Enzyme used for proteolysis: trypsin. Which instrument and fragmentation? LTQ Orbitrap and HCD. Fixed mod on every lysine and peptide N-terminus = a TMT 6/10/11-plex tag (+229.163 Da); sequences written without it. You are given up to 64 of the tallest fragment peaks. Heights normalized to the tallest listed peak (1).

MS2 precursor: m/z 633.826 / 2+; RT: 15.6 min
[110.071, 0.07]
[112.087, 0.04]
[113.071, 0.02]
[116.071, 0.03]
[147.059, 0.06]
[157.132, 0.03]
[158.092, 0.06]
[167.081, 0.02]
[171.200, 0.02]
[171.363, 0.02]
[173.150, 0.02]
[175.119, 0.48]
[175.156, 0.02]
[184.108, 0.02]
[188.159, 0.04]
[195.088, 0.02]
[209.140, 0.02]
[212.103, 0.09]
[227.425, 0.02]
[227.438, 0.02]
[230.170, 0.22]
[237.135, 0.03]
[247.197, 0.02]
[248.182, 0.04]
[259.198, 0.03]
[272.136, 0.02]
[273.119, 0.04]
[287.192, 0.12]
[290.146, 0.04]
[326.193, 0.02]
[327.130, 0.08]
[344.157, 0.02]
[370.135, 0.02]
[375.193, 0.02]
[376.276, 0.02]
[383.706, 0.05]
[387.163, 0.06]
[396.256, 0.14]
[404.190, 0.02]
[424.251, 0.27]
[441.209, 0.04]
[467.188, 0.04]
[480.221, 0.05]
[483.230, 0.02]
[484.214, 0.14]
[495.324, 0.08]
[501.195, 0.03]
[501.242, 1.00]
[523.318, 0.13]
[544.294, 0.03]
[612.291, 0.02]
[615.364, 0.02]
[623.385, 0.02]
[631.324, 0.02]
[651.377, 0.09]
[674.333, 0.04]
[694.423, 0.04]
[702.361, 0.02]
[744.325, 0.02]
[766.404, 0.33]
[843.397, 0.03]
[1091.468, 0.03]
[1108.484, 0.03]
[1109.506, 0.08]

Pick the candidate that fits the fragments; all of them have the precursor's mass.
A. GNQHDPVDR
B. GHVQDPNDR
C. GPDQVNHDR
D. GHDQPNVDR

Candidate B, GHVQDPNDR.

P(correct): 99%
What each peak is:
501.24: y(4)
175.12: y(1)
766.40: b(5)
424.25: b(2)
230.17: whole tag
396.26: a(2)
484.21: y(4)-NH3
523.32: b(3)
287.19: b(1)
651.38: b(4)
212.10: PN internal
327.13: DPN internal
495.32: a(3)
110.07: imm. H
387.16: y(3)-NH3
158.09: y(1)-NH3
383.71: b(5)^2
480.22: HVQD internal
112.09: imm. R-NH3
273.12: y(2)-NH3
290.15: y(2)
259.20: a(1)
237.14: HV internal
843.40: y(7)
483.23: y(4)-H2O
326.19: b(4)^2
272.14: y(2)-H2O
184.11: PN-CO internal
404.19: y(3)
375.19: b(5)-NH3^2
744.33: y(6)
209.14: HV-CO internal
623.39: a(4)